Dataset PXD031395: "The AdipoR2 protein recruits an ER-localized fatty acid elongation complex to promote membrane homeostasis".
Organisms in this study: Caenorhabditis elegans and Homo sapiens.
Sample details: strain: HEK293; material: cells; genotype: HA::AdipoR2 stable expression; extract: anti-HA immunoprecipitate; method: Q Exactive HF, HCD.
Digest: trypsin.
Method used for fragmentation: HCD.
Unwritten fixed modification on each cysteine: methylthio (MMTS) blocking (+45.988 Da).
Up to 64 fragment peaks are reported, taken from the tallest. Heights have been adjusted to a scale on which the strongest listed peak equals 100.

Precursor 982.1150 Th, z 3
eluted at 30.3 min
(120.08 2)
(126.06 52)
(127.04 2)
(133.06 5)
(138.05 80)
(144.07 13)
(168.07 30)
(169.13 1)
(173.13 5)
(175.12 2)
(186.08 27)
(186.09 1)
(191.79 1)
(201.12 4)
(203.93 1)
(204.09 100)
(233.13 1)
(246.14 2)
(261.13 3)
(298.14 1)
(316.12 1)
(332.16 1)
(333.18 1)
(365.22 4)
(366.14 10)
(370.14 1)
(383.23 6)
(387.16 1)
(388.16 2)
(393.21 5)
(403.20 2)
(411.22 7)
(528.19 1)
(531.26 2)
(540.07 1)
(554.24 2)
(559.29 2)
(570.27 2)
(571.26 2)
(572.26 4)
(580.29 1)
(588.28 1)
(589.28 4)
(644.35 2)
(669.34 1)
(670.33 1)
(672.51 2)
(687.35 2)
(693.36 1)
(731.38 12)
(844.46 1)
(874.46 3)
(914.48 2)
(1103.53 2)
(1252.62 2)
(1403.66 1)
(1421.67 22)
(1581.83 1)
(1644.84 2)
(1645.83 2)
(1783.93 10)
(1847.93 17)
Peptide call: M(ox)LANLQN(HexNAc4Hex3)ISLQNNR isolated at M+1 [0.90]
Modifications: oxidation on M1 and an N-glycan of composition HexNAc4Hex3 on N7
Elemental formula: C117H199N27O58S
Calculated mass: 2942.3173 Da
Backbone bonds with an ion: 10 of 13
From protein: Leucine-rich repeat-containing protein 15 (LRRC15, Q8TF66)
Organism: Homo sapiens
Order not fixed by the main ion series: M1-L2, N4-L5
Explained peaks:
m/z 138.05: oxonium HexNAc fragment
m/z 144.07: oxonium HexNAc fragment
m/z 168.07: oxonium HexNAc-2H2O
m/z 173.13: int(IS-CO)
m/z 175.12: y1+
m/z 186.08: oxonium HexNAc-H2O
m/z 186.09: int(AN)
m/z 201.12: int(IS)
m/z 204.09: oxonium HexNAc
m/z 233.13: a2+
m/z 261.13: b2+
m/z 332.16: b3+
m/z 366.14: oxonium HexHexNAc
m/z 403.20: y3+
m/z 528.19: oxonium Hex2HexNAc
m/z 531.26: y4+
m/z 559.29: b5+
m/z 644.35: y5+
m/z 669.34: b6-H2O+
m/z 687.35: b6+
m/z 731.38: y6+
m/z 844.46: y7+
m/z 914.48: b8+
m/z 1644.84: Y0+
m/z 1645.83: Y0+ M+1
m/z 1847.93: Y1+